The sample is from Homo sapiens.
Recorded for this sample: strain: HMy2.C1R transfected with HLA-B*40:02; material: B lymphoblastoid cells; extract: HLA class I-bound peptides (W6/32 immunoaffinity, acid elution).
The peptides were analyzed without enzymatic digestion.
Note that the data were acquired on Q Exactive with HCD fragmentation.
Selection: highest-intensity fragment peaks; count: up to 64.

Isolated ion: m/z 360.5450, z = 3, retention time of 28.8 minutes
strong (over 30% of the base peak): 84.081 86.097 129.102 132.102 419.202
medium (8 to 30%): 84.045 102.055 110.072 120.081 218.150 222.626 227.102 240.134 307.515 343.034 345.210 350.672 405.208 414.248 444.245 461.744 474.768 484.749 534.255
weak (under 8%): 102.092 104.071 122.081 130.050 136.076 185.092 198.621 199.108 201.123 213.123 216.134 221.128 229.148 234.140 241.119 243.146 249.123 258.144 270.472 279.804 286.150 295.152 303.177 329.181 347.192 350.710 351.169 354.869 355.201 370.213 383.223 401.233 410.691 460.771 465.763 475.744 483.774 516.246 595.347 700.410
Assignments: immonium L/I 86.097; immonium K-NH3 84.081; y1 132.102; immonium E-H2O 84.045; immonium F 120.081; immonium E 102.055; b8++ 474.768; b3 414.248; b2 286.150; b4++ 243.146; internal EKA 329.181; b6++ 350.710; b4-H2O++ 234.140; b7++ 401.233; y5 595.347; b8-H2O++ 465.763; b6 700.410; b3-H2O++ 198.621; prec-NH3+++ 354.869
Possible sequences:
1. REKASKTFL | high, 99%
Elemental formula: C48H82N14O14 | Precursor error: -0.3 ppm | Explained intensity: 41% | Bonds covered: 6 of 8 | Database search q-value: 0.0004 | Precursor neutral mass: 1078.613 Da | Residues whose order the peaks leave open: R1-E2, S5-K6